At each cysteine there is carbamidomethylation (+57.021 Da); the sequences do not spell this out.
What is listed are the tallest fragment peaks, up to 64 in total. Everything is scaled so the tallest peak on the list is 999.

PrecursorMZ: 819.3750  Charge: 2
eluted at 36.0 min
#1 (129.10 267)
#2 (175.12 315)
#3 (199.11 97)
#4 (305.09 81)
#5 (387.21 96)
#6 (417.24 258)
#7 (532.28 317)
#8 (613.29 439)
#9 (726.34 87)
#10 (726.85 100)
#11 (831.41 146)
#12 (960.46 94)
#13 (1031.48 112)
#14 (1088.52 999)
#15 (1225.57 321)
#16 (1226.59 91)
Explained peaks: y10+ at 1088.52 | y11++ at 613.29 | y11+ at 1225.57 | y4+ at 532.28 | y1+ at 175.12 | y3+ at 417.24 | y7+ at 831.41 | y8+ at 960.46 | y13++ at 726.34
Suggested sequence: GEPEHGAELADDLER
Assignment confidence: confident
Mods: none
Formula: C67H104N20O28
Theoretical neutral mass: 1636.7329 Da
Precursor error: +1.6 ppm
Explained intensity: 78%
Bond coverage: 8 of 14
Precursor neutral mass: 1636.735 Da
Residues the ladder does not order: G1-E2, P3-E4, G6-A7, L9-D11, L13-E14

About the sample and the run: The specimen is from Hyphomicrobium sp. MC8b. enzyme=trypsin. The mass spectrometer was Q Exactive HF.